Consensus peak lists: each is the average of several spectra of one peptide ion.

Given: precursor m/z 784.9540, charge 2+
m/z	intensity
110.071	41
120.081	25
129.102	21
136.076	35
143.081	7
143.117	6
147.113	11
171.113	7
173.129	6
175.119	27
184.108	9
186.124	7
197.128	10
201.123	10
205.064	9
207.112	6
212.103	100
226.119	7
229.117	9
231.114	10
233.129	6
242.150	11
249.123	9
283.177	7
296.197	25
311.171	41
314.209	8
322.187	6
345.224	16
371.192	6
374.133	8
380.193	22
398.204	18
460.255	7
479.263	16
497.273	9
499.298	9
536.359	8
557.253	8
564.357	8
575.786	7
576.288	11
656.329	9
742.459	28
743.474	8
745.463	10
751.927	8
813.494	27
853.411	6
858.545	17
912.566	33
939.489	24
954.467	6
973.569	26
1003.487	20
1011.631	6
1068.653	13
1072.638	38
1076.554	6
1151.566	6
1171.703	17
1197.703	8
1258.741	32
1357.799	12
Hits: {"PNVSVVDLTVRLEK": "very strong, 99%"}
Modified residues: none
Chemical formula: C69H121N19O22
Backbone bonds with an ion: 8 of 13
Species: Escherichia coli
Fragment matches: 129.10: y1-H2O, 147.11: y1, 184.11: a2, 212.10: b2, 283.18: a3, 296.20: internal-LTV-H2O, 311.17: b3, 314.21: internal-LTV, 380.19: b4-H2O, 398.20: b4, 479.26: b5-H2O, 497.27: b5, 745.46: y6, 858.55: y7, 973.57: y8, 1072.64: y9, 1171.70: y10, 1258.74: y11, 1357.80: y12

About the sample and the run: In terms of species, the sample is from Escherichia coli. Which fragmentation method? HCD.